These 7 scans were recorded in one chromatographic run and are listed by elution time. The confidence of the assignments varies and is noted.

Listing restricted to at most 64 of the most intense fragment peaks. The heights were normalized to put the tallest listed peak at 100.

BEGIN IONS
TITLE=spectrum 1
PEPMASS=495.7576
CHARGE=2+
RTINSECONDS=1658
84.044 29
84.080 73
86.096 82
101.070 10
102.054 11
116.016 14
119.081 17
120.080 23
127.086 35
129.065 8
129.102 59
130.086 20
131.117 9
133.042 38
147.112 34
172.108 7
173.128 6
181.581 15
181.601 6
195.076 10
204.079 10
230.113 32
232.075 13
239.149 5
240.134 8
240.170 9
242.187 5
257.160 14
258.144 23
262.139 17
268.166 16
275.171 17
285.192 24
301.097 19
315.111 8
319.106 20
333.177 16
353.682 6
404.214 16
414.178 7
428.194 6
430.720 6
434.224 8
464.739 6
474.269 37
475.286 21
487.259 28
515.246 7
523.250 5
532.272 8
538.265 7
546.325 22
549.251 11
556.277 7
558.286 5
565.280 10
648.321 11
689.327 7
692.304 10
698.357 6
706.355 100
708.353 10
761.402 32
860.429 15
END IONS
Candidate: TQLVDTADK - high, 99%
Monoisotopic mass: 989.5029 Da; Explained intensity: 37%; Taxon: Homo sapiens; Order not fixed by the main ion series: T1-Q2
Fragment matches: imm Q-NH3 at 84.044 | imm K-NH3 at 84.080 | imm L/I at 86.096 | imm Q at 101.070 | y1-H2O at 129.102 | y1-NH3 at 130.086 | y1 at 147.112 | b2 at 230.113 | y2 at 262.139 | y3 at 333.177 | y4 at 434.224 | y5 at 549.251 | y6 at 648.321 | y7 at 761.402

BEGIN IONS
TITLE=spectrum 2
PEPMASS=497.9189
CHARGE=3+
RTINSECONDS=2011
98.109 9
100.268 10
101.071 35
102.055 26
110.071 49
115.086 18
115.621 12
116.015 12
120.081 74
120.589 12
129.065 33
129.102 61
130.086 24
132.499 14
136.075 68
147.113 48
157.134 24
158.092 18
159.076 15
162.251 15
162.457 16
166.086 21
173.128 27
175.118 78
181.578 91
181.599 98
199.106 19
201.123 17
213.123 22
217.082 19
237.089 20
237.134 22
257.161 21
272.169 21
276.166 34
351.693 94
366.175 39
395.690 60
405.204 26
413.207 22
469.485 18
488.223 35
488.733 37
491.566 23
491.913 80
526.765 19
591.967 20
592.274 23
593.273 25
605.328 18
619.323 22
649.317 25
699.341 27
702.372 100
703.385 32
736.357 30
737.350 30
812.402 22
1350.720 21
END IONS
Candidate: VHEPEPTPTVETR - high, 99%
Monoisotopic mass: 1490.7365 Da; Explained intensity: 34%; Taxon: Homo sapiens; Order not fixed by the main ion series: V1-H2, P4-E5, P6-T7, T9-V10
Fragment matches: imm E at 102.055 | imm H at 110.071 | y1-NH3 at 158.092 | y1 at 175.118 | b2 at 237.134 | y2 at 276.166 | y6(2+) at 351.693 | b3 at 366.175 | b7(2+) at 395.690 | y3 at 405.204 | parent-H2O(3+) at 491.913 | b5 at 592.274 | y5 at 605.328 | y6 at 702.372

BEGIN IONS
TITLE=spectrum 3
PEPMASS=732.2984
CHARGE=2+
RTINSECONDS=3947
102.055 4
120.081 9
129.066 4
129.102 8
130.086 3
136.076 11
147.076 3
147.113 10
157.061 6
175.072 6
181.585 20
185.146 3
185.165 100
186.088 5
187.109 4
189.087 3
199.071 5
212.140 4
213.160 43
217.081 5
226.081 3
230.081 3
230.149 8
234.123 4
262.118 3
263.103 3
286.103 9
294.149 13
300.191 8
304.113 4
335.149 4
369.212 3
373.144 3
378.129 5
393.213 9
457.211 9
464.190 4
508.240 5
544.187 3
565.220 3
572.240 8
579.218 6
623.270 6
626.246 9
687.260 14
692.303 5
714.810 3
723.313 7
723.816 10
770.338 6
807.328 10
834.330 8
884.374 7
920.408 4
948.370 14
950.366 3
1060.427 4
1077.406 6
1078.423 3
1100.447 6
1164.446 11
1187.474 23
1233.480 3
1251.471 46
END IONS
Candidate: [Gln->pyro-Glu]-QSGQC[Carbamidomethyl]LDIDEC[Carbamidomethyl]R - fairly high, 90%
Monoisotopic mass: 1462.5817 Da; Explained intensity: 7%; Taxon: Homo sapiens; Order not fixed by the main ion series: Q1-S2, G3-C5, C11-R12
Fragment matches: imm E at 102.055 | b2 at 199.071 | y2 at 335.149 | y3 at 464.190 | y4 at 579.218 | y5 at 692.303 | y6 at 807.328 | y7 at 920.408
Another precursor seems to contribute: LVSSENFDDYM[Oxidation]K (2+), giving y1 at 147.113 | b2 at 213.160 | y2 at 294.149 | b3 at 300.191 | y3 at 457.211 | y4 at 572.240 | y5 at 687.260 | y6 at 834.330 | y7 at 948.370 | y9 at 1164.446

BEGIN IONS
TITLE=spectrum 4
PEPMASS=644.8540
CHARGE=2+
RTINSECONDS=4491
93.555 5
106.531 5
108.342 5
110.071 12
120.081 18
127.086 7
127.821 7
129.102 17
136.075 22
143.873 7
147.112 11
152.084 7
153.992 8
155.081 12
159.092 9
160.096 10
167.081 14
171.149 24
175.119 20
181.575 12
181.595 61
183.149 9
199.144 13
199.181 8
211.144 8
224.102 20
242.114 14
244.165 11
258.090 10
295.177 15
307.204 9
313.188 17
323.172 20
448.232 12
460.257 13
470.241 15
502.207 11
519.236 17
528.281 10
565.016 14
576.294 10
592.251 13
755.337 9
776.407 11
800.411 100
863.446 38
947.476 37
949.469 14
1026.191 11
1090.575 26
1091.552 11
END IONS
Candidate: VVNISSLQC[Carbamidomethyl]LR - high, 99%
Monoisotopic mass: 1287.6969 Da; Explained intensity: 23%; Taxon: Homo sapiens; Order not fixed by the main ion series: S6-L7, C9-L10
Fragment matches: a2 at 171.149 | y1 at 175.119 | b2 at 199.144 | b3-H2O at 295.177 | b3 at 313.188 | y3 at 448.232 | y4 at 576.294 | y6 at 776.407 | y7 at 863.446 | y9 at 1090.575
Another precursor seems to contribute: GPSVFPLAPC[Carbamidomethyl]SR (2+), giving b2 at 155.081 | b3 at 242.114 | y4 at 519.236 | y7 at 800.411 | y8 at 947.476

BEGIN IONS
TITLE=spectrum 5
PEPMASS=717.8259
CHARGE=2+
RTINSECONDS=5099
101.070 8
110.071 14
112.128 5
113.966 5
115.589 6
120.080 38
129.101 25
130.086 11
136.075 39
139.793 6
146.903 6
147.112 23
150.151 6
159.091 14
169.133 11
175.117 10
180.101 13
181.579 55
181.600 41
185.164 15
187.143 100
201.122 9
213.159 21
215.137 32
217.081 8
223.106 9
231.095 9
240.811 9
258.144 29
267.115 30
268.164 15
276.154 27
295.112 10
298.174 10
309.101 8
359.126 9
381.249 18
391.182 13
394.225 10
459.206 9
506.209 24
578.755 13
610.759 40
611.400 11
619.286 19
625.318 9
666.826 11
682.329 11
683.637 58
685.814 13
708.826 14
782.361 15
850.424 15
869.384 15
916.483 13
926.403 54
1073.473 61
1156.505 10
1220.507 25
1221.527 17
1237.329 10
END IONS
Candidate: TLM[Oxidation]FGSYLDDEK - high, 99%
Monoisotopic mass: 1433.6384 Da; Explained intensity: 57%; Taxon: Homo sapiens; Order not fixed by the main ion series: T1-L2
Fragment matches: imm F at 120.080 | y1-H2O at 129.101 | y1-NH3 at 130.086 | imm Y at 136.075 | y1 at 147.112 | a2 at 187.143 | b2 at 215.137 | y2-H2O at 258.144 | int M[Oxidation]F-CO at 267.115 | y2 at 276.154 | int M[Oxidation]F at 295.112 | b3-CH4SO at 298.174 | y3 at 391.182 | y4 at 506.209 | y10-CH4SO(2+) at 578.755 | y10(2+) at 610.759 | y5 at 619.286 | parent-H2O(2+) at 708.826 | y6 at 782.361 | y7 at 869.384 | y8 at 926.403 | y9 at 1073.473 | y10-CH4SO at 1156.505 | y10 at 1220.507

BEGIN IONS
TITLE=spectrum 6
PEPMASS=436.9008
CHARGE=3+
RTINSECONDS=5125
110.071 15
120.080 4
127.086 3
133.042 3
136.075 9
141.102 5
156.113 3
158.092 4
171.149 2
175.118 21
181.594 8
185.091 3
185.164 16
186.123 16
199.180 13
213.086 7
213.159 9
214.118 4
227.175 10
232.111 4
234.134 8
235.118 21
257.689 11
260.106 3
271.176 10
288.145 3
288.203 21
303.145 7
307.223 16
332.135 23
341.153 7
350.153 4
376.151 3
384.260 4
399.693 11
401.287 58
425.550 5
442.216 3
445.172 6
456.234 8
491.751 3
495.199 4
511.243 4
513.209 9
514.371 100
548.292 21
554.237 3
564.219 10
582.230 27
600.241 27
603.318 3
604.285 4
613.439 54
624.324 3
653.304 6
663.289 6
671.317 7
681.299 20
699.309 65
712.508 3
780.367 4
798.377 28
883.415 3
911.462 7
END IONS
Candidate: NVIAVLEEFM[Oxidation]K - very low, 35%
Fragment matches: imm F at 120.080 | a2 at 186.123 | b2 at 214.118 | y5-H2O(2+) at 341.153 | y5(2+) at 350.153 | y7(2+) at 456.234 | y8(2+) at 491.751 | y9(2+) at 548.292 | y5-H2O at 681.299 | y5 at 699.309 | y7 at 911.462

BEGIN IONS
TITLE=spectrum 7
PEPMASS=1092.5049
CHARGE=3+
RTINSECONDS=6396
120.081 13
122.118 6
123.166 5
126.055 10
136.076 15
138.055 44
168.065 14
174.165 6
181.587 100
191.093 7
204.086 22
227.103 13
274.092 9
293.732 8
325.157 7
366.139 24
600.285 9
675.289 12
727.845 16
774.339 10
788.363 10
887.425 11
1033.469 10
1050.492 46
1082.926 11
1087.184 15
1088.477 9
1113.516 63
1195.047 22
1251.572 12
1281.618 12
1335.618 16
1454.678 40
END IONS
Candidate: VNC[Carbamidomethyl]TAEVLYPSTGQETAPEVNFTFEGETGK - low, 60%
Fragment matches: imm F at 120.081 | imm Y at 136.076 | int PE at 227.103 | b6 at 675.289 | y13(2+) at 727.845 | b7 at 774.339 | b8 at 887.425 | b9-NH3 at 1033.469 | b9 at 1050.492 | y21(2+) at 1113.516 | y22(2+) at 1195.047 | y23(2+) at 1251.572 | b12 at 1335.618 | y13 at 1454.678

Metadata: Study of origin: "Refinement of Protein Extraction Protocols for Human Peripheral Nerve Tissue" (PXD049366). Source organism: Homo sapiens. Sample conditions: material: sural nerve tissue, fresh frozen; extract: RIPA buffer, Bullet Blender. Cleavage enzyme: trypsin. Fragmentation by HCD; spectra measured on Orbitrap Eclipse.